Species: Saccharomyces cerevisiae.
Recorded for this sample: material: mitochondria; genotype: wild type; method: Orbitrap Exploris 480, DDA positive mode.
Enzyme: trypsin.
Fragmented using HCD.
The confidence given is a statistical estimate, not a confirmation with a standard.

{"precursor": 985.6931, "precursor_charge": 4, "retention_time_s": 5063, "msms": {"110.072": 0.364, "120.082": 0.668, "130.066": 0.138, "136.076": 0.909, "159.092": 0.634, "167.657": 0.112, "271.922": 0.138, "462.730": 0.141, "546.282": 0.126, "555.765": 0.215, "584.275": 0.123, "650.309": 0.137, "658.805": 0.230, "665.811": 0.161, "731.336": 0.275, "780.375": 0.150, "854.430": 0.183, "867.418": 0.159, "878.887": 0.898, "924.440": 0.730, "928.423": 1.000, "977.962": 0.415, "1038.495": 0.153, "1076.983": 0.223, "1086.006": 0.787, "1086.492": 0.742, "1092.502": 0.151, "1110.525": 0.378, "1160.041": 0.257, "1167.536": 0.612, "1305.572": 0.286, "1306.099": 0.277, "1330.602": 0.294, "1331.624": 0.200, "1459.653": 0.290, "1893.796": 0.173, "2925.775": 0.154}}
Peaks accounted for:
mz,ion
110.07,immonium H
120.08,immonium F
136.08,immonium Y
159.09,immonium W
462.73,y8^2+
546.28,y4
555.77,y9^2+
584.28,y10^2+
658.81,b11^2+
665.81,y11^2+
731.34,b12-18^2+
780.38,y6
867.42,y7
878.89,b14^2+
924.44,y8
928.42,b15^2+
977.96,b16^2+
1076.98,b18-18^2+
1086.01,b18^2+
1092.50,b9
1110.53,y9
1167.54,y10
1305.57,b21^2+
1330.60,y11
1459.65,y12
Sequence: RLEDYNEATHSYYNVVTDFYEYGWGSSFHFSR
Certainty: strong
Formula: C181H239N45O56; Precursor error: +5.0 ppm; Cleavages seen: 14 of 31; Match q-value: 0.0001; Protein's organism: Saccharomyces cerevisiae; Order taken from the database: R1-T9, H10-S11, Y12-N14, T17-D18, F19-Y20, S27-F28, H29-R32